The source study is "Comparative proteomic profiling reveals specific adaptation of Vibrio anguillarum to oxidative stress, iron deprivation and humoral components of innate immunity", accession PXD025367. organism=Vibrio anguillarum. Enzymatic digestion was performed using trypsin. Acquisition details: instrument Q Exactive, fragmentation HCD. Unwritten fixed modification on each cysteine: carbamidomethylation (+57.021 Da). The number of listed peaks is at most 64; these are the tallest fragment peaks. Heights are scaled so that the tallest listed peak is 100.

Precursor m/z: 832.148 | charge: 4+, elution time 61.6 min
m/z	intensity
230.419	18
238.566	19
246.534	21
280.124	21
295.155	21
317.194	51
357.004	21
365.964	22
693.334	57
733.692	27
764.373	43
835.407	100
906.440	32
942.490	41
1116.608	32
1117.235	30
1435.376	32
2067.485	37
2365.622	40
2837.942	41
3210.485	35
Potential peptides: {"RVEIDESLMEDDKEM(+15.99)LEDLIAAAFNDAAR": "outside chance, 30%", "RVEIDESLM(+15.99)EDDKEMLEDLIAAAFNDAAR": "outside chance, 25%"}
The fragments leave the site open.
What each peak is (best match):
  317.194 y3
  693.334 y6
  764.373 y7
  835.407 y8
  906.440 y9
  942.490 b8